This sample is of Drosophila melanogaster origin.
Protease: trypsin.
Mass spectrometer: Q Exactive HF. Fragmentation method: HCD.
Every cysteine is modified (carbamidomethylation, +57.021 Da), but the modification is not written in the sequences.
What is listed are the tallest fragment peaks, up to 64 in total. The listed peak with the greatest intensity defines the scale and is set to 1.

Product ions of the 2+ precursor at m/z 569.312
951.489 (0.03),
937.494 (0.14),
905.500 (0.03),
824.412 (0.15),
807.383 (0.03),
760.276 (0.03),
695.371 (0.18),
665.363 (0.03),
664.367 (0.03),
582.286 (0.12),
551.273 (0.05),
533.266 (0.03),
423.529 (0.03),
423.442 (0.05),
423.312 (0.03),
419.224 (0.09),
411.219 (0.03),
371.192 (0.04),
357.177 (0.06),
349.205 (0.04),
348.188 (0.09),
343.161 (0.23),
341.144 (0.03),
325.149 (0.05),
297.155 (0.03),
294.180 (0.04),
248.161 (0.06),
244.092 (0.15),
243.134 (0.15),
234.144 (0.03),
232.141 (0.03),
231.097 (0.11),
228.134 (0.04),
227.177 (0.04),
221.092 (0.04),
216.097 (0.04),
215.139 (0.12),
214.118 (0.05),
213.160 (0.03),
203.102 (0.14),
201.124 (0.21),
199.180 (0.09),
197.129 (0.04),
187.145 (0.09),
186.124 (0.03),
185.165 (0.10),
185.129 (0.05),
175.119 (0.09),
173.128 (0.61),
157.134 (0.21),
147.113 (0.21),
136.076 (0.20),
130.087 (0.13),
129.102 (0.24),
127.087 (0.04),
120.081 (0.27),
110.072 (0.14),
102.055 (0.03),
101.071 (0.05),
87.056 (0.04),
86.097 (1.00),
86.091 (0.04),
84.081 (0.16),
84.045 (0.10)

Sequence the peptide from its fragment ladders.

The precursor m/z of 569.312 at charge 2+ translates to a neutral mass of 1136.609 Da.

The y-ion series, read from the C-terminus, with a start of 19.018 (water plus a proton):
y1 147.113: +128.095 = K
y2 234.144: +87.031 = S
y3 348.188: +114.044 = N
y4 419.224: +71.036 = A
y5 582.286: +163.062 = Y
y6 695.371: +113.085 = L/I
y7 824.412: +129.041 = E
y8 937.494: +113.082 = L/I
Last y ion to MH+: 200.12 = maybe L/I + S, or T + V; order not shown

The steps fix <200.12>LELYANSK, where a mass stands for residues that they leave open. Each L may be isoleucine.

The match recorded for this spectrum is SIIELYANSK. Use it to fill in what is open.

Gap 200.12 -> SI (200.116)
Its calculated mass is 1136.608 Da, and the precursor gives 1136.609.

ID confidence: secure
Identified fragments: imm. E-H2O 84.05 | imm. K-NH3 84.08 | imm. L/I 86.10 | imm. N 87.06 | imm. E 102.06 | y1-H2O 129.10 | y1-NH3 130.09 | imm. Y 136.08 | y1 147.11 | a2 173.13 | int(II-CO) 199.18 | b2 201.12 | int(IE-CO) 215.14 | int(II) 227.18 | y2 234.14 | int(IE) 243.13 | y3 348.19 | y4 419.22 | y5 582.29 | y6 695.37 | y7-NH3 807.38 | y7 824.41 | y8 937.49